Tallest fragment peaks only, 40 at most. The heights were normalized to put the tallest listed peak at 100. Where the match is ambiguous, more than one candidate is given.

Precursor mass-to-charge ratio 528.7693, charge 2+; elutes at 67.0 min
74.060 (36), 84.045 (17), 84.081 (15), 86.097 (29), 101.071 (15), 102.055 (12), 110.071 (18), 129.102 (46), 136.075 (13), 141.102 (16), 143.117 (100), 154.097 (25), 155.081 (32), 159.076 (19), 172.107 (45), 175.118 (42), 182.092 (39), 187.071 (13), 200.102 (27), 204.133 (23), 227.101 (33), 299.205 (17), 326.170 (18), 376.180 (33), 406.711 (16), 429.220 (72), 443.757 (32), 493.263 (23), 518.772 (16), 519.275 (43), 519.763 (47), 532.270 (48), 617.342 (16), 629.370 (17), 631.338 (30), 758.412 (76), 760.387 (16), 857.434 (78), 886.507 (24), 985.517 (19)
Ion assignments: 376.180 is y3+ +GD[+57.0215]K; 532.270 is y5+ +GV; 631.338 is y6+ +V; 760.387 is y7+ +E; 857.434 is y8+ +P; 429.220 is y8++; 200.102 is b2+ +QA; 129.102 is y1-H2O+; 182.092 is b2-H2O+; 101.071 is a1+; 172.107 is a2+; 519.763 is precursor-H2O++; 326.170 is int PEV; 84.045 is imm E-H2O; 84.081 is imm K-NH3; 102.055 is imm E
Leading candidate: QAPEVGVGD[+57.0215]K
Probability correct: 0.45
Runners-up: QAPEVGVGDK[+57.0215] [0.30]
Observed mass: 1055.524 Da

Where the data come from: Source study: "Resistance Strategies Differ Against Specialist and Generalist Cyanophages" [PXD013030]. Proteolysis was carried out with trypsin. The measurements used Q Exactive as the mass spectrometer and HCD for fragmentation.